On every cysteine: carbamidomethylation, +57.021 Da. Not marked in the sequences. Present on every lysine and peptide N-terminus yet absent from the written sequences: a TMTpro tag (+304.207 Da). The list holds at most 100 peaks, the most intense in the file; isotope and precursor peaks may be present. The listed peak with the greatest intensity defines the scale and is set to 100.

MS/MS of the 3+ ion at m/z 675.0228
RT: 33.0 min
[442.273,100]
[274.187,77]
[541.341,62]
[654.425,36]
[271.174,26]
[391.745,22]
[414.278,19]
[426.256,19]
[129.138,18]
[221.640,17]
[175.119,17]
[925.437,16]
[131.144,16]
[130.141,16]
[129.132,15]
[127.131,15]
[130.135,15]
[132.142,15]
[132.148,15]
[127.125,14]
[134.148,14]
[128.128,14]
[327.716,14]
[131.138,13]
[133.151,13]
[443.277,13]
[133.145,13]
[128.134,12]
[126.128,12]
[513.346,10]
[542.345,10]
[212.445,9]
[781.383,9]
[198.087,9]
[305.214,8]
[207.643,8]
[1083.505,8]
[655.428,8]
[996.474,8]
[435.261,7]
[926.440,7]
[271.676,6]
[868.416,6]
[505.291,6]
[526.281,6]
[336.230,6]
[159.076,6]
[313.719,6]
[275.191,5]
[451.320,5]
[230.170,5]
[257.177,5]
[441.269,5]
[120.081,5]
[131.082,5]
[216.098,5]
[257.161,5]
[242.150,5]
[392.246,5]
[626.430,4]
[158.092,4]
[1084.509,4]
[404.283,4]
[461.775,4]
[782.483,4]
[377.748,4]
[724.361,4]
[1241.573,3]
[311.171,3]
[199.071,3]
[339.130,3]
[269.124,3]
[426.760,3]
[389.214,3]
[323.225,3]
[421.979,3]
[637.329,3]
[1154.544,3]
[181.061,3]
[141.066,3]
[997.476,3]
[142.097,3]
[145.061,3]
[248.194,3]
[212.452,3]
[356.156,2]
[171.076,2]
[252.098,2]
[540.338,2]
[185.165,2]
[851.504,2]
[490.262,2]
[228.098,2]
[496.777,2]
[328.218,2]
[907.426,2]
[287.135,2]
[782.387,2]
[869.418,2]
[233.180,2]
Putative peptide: HVLQSASAGSGSFTDVR (very strong)
PTMs: only the fixed ones
Calculated monoisotopic mass: 2022.0455 Da
Precursor error: +0.5 ppm
Explained intensity: 89%
Bonds covered: 16 of 16
From protein: Fibronectin (Fn1, P04937)
Species: Rattus norvegicus
Annotation: {"175.119": "y1", "274.187": "y2", "389.214": "y3", "490.262": "y4", "637.329": "y5", "724.361": "y6", "781.383": "y7", "868.416": "y8", "925.437": "y9", "996.474": "y10", "1083.505": "y11", "1154.544": "y12", "1241.573": "y13", "442.273": "b1", "221.640": "b1++", "541.341": "b2", "271.174": "b2++", "654.425": "b3", "327.716": "b3++", "782.483": "b4", "391.745": "b4++", "435.261": "b5++", "158.092": "y1-NH3", "257.161": "y2-NH3", "907.426": "y9-H2O", "851.504": "b5-H2O", "426.256": "b5-H2O++", "461.775": "b6-H2O++", "505.291": "b7-H2O++", "414.278": "a1", "513.346": "a2", "626.430": "a3", "131.082": "internal SA-CO", "141.066": "internal SA-H2O", "145.061": "internal GS", "159.076": "internal SA", "198.087": "internal QS-H2O", "216.098": "internal QS", "242.150": "internal LQ", "269.124": "internal QSA-H2O", "287.135": "internal QSA", "120.081": "Imm-F", "305.214": "whole tag", "126.128": "tag reporter", "127.125": "tag reporter", "127.131": "tag reporter", "128.128": "tag reporter", "128.134": "tag reporter", "129.132": "tag reporter", "129.138": "tag reporter", "130.135": "tag reporter", "130.141": "tag reporter", "131.138": "tag reporter", "131.144": "tag reporter", "132.142": "tag reporter", "132.148": "tag reporter", "133.145": "tag reporter", "133.151": "tag reporter", "134.148": "tag reporter", "271.676": "b2++ isotope", "275.191": "y2 isotope", "328.218": "b3++ isotope", "392.246": "b4++ isotope", "426.760": "b5-H2O++ isotope", "443.277": "b1 isotope", "542.345": "b2 isotope", "655.428": "b3 isotope", "782.387": "y7 isotope", "869.418": "y8 isotope", "926.440": "y9 isotope", "997.476": "y10 isotope", "1084.509": "y11 isotope"}

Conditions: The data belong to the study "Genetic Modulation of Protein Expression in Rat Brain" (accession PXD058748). The origin of the sample is Rattus norvegicus. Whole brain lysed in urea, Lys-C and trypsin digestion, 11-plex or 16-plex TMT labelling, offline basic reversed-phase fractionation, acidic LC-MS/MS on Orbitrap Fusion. Sample details: material: whole brain. The proteins were cleaved with trypsin. Run on Orbitrap Fusion, fragmented with HCD.